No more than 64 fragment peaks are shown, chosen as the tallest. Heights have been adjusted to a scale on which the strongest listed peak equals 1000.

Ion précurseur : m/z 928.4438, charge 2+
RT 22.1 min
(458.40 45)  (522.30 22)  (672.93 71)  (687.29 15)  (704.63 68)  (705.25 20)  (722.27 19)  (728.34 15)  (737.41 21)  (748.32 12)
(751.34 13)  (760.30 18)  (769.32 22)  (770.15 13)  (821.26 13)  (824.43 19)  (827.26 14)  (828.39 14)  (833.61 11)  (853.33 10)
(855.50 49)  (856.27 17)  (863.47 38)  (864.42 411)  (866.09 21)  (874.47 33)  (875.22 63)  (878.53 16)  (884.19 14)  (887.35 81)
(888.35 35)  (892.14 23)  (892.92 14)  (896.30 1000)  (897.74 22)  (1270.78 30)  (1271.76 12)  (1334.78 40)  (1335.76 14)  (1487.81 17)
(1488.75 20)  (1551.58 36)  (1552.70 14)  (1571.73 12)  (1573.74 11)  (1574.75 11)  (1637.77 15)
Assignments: y4 at 522.30, y10(2+) at 769.32, b8 at 1334.78, b8 iso1 at 1335.76
Top candidate: (ac)-M(ox)EEPQK(itraq8)NDLSM(ox)R
Match confidence: 90%
Mods: acetylation on the N-terminus, oxidation on M1, an iTRAQ 8-plex tag on K6 and oxidation on M11; Chemical formula: C68[13C]7H126N21[15N]O28S2; Calculated monoisotopic mass: 1854.8759 Da; Error: -1.5 ppm; Matched intensity: 4%; Bond coverage: 2 of 11; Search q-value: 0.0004; Precursor neutral mass: 1854.873 Da; Order not fixed by the main ion series: M1-E2, E3-D8, L9-R12

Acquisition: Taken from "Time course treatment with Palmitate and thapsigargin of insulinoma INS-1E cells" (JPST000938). The sample under study is from Rattus rattus. The protease used was trypsin. Instrument: LTQ Orbitrap Velos (fragmentation by CID). Low-resolution MS/MS; allow 0.5 m/z on fragment masses.